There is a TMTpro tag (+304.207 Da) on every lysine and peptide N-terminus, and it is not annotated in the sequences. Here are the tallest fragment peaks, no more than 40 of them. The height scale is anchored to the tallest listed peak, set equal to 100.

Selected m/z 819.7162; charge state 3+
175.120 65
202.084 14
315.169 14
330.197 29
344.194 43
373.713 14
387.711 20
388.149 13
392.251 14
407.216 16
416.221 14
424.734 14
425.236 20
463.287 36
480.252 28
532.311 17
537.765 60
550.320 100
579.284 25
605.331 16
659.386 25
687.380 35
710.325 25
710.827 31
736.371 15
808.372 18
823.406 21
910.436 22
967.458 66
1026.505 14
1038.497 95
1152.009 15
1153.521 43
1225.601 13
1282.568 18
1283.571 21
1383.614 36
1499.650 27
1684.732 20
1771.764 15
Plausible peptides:
#1 SASHSGQDTEDAGSSMSTLER (confidence 99%)
PTMs: only the fixed ones
Formula: C90[13C]7H158N28[15N]2O42S
Error: +9.0 ppm
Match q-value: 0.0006
Species: Mus musculus
Order not fixed by the main ion series: S17-E20
Interpreted peaks: 175.120 = y1 | 344.194 = b4(2+) | 387.711 = b5(2+) | 388.149 = int(SGQD) | 392.251 = b1 | 407.216 = b6-18(2+) | 416.221 = b6(2+) | 463.287 = b2 | 480.252 = b7(2+) | 532.311 = b3-18 | 537.765 = b8(2+) | 550.320 = b3 | 579.284 = b9-18(2+) | 605.331 = y5 | 659.386 = a4 | 687.380 = b4 | 710.325 = b11(2+) | 710.827 = b11(2+) isotope | 736.371 = y6 | 823.406 = y7 | 910.436 = y8 | 967.458 = y9 | 1038.497 = y10 | 1153.521 = y11 | 1282.568 = y12 | 1283.571 = y12 isotope | 1383.614 = y13

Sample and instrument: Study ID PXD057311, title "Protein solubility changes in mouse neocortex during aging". Taxon: Mus musculus. Conditions of this sample: run type: fraction series; material: neocortex; fraction: basic pH fraction 20. Protease used: trypsin. Data were collected with HCD fragmentation on Orbitrap Exploris 480.